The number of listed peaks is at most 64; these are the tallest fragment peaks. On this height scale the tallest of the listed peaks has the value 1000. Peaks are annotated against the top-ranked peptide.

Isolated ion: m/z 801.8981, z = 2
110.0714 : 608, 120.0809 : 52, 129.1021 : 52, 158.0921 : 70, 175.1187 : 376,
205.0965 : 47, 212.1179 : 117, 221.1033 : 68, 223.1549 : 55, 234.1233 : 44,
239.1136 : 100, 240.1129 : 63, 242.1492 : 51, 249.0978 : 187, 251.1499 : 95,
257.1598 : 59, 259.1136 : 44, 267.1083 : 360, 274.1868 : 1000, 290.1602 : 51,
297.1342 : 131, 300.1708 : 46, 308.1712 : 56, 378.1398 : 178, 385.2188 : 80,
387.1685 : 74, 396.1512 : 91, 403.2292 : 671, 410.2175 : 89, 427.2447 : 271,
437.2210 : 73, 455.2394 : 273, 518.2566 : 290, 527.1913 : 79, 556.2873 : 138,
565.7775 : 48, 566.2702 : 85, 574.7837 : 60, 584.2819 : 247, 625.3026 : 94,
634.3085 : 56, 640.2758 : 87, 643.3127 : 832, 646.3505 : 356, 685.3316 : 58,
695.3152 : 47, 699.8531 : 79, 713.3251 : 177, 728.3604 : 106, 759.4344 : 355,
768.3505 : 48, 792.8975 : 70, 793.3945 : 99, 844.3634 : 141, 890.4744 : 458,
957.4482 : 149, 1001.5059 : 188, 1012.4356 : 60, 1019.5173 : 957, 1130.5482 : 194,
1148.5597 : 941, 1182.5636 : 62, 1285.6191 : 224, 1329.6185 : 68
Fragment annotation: 175.1187 -> y1, 274.1868 -> y2, 403.2292 -> y3, 518.2566 -> y4, 646.3505 -> y5, 759.4344 -> y6, 890.4744 -> y7, 1019.5173 -> y8, 1148.5597 -> y9, 574.7837 -> y9^2+, 1285.6191 -> y10, 643.3127 -> y10^2+, 699.8531 -> y11^2+, 728.3604 -> y12^2+, 205.0965 -> b2, 455.2394 -> b4, 584.2819 -> b5, 713.3251 -> b6, 844.3634 -> b7, 957.4482 -> b8, 1329.6185 -> b11, 158.0921 -> y1-17, 257.1598 -> y2-17, 385.2188 -> y3-18, 1001.5059 -> y8-18, 1130.5482 -> y9-18, 565.7775 -> y9-18^2+, 634.3085 -> y10-18^2+, 300.1708 -> b3-18, 566.2702 -> b5-18, 695.3152 -> b6-18, 1182.5636 -> b10-18, 427.2447 -> a4, 556.2873 -> a5, 685.3316 -> a6, 792.8975 -> prec-18^2+, 223.1549 -> internal IH-28, 239.1136 -> internal HE-28, 249.0978 -> internal HE-18, 251.1499 -> internal IH, 267.1083 -> internal HE, 308.1712 -> internal GIH, 378.1398 -> internal HEE-18, 396.1512 -> internal HEE, 527.1913 -> internal HEEM, 110.0714 -> Imm-H, 120.0809 -> Imm-F, 793.3945 -> prec-18^2+ M+1
Match: FGIHEEMLKDEVR
Reliability: secure, 99%
Mods: none | Elemental formula: C70H111N19O22S | Calculated mass: 1601.7872 Da | Share of listed intensity explained: 91% | Residues the ladder does not order: none

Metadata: Species of origin: Homo sapiens. Method used for fragmentation: HCD.